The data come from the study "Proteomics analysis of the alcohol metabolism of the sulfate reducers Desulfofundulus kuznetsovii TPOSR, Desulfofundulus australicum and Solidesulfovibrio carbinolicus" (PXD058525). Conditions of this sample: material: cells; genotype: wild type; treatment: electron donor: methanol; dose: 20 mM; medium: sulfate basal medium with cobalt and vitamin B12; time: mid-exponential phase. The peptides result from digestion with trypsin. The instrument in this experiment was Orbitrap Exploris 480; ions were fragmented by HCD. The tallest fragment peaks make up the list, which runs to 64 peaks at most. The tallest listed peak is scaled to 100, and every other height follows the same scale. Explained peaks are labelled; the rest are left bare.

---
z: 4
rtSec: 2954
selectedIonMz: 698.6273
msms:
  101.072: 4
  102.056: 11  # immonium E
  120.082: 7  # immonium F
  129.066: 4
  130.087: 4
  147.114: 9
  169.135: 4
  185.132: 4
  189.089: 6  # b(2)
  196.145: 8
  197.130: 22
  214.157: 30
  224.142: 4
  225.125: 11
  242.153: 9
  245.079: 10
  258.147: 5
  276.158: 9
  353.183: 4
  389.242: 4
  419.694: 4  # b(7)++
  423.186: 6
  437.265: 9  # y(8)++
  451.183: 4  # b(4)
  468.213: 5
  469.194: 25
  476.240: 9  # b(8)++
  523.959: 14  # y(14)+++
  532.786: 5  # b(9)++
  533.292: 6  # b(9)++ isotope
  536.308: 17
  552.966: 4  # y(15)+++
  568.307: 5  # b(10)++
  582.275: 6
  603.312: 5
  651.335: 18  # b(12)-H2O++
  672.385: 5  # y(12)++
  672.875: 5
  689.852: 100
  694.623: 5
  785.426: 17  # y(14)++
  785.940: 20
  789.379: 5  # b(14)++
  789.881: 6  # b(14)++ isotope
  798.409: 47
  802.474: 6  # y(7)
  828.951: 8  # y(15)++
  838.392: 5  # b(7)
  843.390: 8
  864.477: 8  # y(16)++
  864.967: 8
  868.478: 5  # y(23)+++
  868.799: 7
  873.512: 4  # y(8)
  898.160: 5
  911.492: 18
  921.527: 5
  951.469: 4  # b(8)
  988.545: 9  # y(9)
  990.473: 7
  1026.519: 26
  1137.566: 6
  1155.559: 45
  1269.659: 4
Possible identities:
1. TSDFLHHLLASPEELLDAGLKESLR, probability 0.99
Formula: C124H199N33O40
Calculated monoisotopic mass: 2790.4552 Da
Error: +8.9 ppm
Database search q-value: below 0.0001
Measured neutral mass: 2790.480 Da
Order taken from the database: T1-S2, D3-F4, L5-H7, P12-E13, G19-R25
Probably mixed in: QIEDLFDFLEK, 2+, precursor 698.85. Ions: y(1) at 147.114 | b(2) at 242.153 | y(2) at 276.158 | y(3) at 389.242 | y(4) at 536.308 | y(6) at 798.409 | y(7) at 911.492 | y(8) at 1026.519 | y(9) at 1155.559